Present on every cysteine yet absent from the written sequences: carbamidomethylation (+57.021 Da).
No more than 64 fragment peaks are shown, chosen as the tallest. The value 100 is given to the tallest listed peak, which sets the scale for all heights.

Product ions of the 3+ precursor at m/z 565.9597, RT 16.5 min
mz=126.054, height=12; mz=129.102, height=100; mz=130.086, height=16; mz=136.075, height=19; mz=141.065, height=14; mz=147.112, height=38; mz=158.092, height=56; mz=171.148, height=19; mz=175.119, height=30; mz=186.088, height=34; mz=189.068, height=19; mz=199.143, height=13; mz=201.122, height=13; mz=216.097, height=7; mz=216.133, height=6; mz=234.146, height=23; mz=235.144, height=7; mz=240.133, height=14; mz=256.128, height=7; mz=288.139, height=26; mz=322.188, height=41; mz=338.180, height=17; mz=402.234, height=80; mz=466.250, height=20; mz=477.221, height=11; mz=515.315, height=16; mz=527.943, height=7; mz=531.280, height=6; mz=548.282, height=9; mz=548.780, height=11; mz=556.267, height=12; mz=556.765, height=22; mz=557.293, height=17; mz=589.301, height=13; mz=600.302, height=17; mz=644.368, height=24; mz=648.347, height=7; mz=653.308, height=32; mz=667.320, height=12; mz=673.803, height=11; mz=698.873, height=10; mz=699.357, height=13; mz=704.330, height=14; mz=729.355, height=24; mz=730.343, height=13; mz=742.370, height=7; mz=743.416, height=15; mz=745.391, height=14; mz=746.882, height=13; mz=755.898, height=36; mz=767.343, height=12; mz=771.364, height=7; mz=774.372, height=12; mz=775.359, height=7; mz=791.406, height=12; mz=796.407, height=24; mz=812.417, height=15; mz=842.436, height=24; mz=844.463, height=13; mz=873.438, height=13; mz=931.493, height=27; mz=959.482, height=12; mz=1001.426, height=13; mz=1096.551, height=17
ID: none found
Observed mass: 1694.857 Da

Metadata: Protein digestion was performed with trypsin.